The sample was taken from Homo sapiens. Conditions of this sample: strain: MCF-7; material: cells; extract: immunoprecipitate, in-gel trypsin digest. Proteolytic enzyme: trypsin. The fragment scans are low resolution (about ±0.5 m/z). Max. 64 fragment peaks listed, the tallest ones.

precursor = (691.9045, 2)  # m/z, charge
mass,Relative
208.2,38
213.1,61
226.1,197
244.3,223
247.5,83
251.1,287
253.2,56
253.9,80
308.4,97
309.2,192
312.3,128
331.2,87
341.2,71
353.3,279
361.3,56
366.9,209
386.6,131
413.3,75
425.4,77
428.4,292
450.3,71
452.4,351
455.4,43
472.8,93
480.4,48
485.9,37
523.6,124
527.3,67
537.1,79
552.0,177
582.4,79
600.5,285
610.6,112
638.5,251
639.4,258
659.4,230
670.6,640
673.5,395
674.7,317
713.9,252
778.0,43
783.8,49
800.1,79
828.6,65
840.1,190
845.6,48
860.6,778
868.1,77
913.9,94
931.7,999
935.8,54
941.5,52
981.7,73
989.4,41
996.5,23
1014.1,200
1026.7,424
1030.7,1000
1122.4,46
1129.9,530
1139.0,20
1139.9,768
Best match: (+26.02)-LNVVAFLNELPK
ID confidence: 0.85
Not ruled out: anything else, 0.15
PTMs: an acetaldehyde adduct on the N-terminus; Mass error: -1.8 ppm; Intensity explained: 53%; Backbone bonds with an ion: 8 of 11; From protein: Nuclear RNA export factor 1 (NXF1, Q9UBU9); Location: 460-471; Taxon: Homo sapiens; Precursor neutral mass: 1381.794 Da; Residues whose order the peaks leave open: L1-N2, N8-E9, P11-K12
Peak assignments: 244.3: y2, 353.3: b3, 452.4: b4, 523.6: b5, 582.4: y5-H2O, 600.5: y5, 670.6: b6, 783.8: b7, 860.6: y7, 931.7: y8, 1026.7: b9, 1030.7: y9, 1129.9: y10, 1139.9: b10